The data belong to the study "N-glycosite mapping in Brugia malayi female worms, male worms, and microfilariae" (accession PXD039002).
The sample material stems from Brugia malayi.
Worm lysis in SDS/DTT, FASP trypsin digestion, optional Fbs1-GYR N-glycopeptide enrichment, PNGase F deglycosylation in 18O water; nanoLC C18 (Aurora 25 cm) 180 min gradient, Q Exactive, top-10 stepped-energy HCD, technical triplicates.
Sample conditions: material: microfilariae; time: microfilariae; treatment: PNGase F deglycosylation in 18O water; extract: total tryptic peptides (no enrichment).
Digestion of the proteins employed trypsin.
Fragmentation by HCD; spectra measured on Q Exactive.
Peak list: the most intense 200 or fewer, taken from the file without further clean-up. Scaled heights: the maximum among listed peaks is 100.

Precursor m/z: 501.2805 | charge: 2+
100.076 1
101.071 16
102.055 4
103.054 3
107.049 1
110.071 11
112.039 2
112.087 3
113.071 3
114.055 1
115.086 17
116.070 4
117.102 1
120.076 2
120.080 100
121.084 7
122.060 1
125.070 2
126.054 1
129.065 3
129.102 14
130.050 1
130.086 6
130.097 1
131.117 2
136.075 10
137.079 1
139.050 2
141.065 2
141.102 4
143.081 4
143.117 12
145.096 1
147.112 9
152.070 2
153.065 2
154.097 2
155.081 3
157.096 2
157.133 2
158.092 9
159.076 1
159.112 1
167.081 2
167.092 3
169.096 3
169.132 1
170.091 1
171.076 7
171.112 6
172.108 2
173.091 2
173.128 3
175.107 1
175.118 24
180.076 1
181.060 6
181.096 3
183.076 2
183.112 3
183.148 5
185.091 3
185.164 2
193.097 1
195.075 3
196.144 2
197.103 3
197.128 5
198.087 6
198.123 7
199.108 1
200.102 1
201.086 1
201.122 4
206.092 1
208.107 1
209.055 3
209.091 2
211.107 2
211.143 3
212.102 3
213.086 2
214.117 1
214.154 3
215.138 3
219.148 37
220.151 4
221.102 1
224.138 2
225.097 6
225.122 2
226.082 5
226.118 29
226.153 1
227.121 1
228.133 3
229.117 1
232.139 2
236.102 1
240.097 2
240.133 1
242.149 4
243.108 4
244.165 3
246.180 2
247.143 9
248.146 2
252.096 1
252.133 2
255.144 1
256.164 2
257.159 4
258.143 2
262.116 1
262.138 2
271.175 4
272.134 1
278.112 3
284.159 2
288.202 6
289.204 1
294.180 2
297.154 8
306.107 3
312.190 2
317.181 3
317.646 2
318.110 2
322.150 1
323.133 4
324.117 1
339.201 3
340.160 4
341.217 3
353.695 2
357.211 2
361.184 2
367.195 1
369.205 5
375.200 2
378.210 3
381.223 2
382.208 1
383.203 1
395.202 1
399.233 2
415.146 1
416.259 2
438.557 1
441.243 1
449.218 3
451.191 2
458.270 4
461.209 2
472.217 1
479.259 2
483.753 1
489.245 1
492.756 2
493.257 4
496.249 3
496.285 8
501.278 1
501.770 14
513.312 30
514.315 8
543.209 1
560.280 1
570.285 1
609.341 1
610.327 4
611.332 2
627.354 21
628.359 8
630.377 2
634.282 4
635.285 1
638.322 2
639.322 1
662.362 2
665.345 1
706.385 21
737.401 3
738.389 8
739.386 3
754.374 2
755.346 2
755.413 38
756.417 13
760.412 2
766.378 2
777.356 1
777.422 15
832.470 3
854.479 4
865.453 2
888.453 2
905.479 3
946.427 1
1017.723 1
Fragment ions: imm. Q at 101.07 | imm. R-NH3 at 112.09 | imm. F at 120.08 | imm. F isotope at 121.08 | y1-NH3 at 158.09 | y1 at 175.12 | int. PQ-CO at 198.12 | int. NP at 212.10 | int. QL-CO at 214.15 | a2 at 219.15 | a2 isotope at 220.15 | int. PQ at 226.12 | int. PQ isotope at 227.12 | int. VQ at 228.13 | int. QL at 242.15 | int. QN at 243.11 | b2 at 247.14 | b2 isotope at 248.15 | y4++ at 257.16 | y2-NH3 at 271.18 | y2 at 288.20 | y2 isotope at 289.20 | int. PQL at 339.20 | int. QNP at 340.16 | b3 at 375.20 | y6++ at 378.21 | y3-NH3 at 399.23 | y3 at 416.26 | b4-NH3 at 472.22 | b4 at 489.25 | y4-NH3 at 496.29 | parent++ at 501.28 | y4 at 513.31 | y4 isotope at 514.32 | y5-NH3 at 610.33 | y5-NH3 isotope at 611.33 | y5 at 627.35 | y5 isotope at 628.36 | y6-NH3 at 738.39 | y6-NH3 isotope at 739.39 | y6 at 755.41 | y6 isotope at 756.42 | y7 at 854.48
Match: FVQNPQLR
Estimated probability: 99%
Chemical formula: C45H72N14O12 | Theoretical neutral mass: 1000.5454 Da | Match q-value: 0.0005 | Source protein: Bm4088 (Bm4088, A0A0H5S167) | Position in protein: 225-232 | Taxon: Brugia malayi | Residues the ladder does not order: none